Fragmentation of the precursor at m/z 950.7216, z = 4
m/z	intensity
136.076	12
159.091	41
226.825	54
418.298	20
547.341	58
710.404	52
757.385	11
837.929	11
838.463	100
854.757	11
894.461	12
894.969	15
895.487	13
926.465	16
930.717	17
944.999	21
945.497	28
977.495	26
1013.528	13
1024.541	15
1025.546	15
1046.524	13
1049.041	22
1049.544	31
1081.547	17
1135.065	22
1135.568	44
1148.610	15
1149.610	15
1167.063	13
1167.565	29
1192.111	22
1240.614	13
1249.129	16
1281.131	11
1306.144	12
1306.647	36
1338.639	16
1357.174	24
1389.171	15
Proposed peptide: [+304.2071]-LEYQWTNNIGDAHTIGTRPDN[+0.9840]GM[+15.9949]LSLGVSYR (very weak, 25%); alternatively [+304.2071]-LEYQWTN[+0.9840]NIGDAHTIGTRPDNGM[+15.9949]LSLGVSYR (very weak, 10%)
Interpreted peaks (first sequence):
136.076	12	immonium Y
159.091	41	immonium W
226.825	54	n/a
418.298	20	b1
547.341	58	b2
710.404	52	b3
757.385	11	n/a
837.929	11	n/a
838.463	100	b4
854.757	11	n/a
894.461	12	n/a
894.969	15	n/a
895.487	13	n/a
926.465	16	n/a
930.717	17	n/a
944.999	21	n/a
945.497	28	n/a
977.495	26	y18(2+)
1013.528	13	n/a
1024.541	15	b5
1025.546	15	b5 isotope
1046.524	13	n/a
1049.041	22	n/a
1049.544	31	y20-CH4SO(2+)
1081.547	17	y20(2+)
1135.065	22	n/a
1135.568	44	y22-CH4SO(2+)
1148.610	15	n/a
1149.610	15	n/a
1167.063	13	n/a
1167.565	29	y22(2+)
1192.111	22	n/a
1240.614	13	n/a
1249.129	16	y24-CH4SO(2+)
1281.131	11	y24(2+)
1306.144	12	n/a
1306.647	36	n/a
1338.639	16	n/a
1357.174	24	n/a
1389.171	15	n/a

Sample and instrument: Digestion of the proteins employed trypsin. Acquired on Orbitrap Fusion Lumos.